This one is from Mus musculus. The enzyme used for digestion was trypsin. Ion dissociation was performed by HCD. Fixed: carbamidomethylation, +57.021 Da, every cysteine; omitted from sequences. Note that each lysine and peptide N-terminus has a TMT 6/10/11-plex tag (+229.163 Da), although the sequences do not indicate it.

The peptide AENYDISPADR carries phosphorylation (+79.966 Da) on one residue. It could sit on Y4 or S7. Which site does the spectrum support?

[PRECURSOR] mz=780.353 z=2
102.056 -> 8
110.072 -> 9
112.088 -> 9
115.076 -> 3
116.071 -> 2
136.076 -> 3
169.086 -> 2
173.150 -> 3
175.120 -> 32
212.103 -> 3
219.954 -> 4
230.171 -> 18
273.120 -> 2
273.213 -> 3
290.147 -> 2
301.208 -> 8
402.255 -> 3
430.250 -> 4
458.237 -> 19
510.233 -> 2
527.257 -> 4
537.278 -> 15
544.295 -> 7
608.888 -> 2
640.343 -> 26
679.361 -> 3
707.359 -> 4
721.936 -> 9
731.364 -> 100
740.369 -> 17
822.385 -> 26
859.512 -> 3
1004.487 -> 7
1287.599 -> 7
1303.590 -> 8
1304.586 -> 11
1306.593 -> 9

The peptide is AENYDIS[Phospho]PADR, with the modification on S7. There is a fit between b4+ at 707.359 and b5+ at 822.385 and S7, and none between b4+ at 707.359 and b5+ at 822.385 and Y4.

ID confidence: confident, 99%
Assignments:
102.056: imm(E)
112.088: imm(R-NH3)
136.076: imm(Y)
175.120: y1+
230.171: tag ion
273.120: y2-NH3+
273.213: a1+
290.147: y2+
301.208: b1+
402.255: a2+
430.250: b2+
458.237: y4+
544.295: b3+
640.343: y6-H3PO4+
679.361: a4+
707.359: b4+
731.364: prec-H3PO4++
822.385: b5+
1004.487: b7-H3PO4+
1287.599: b10-H3PO4+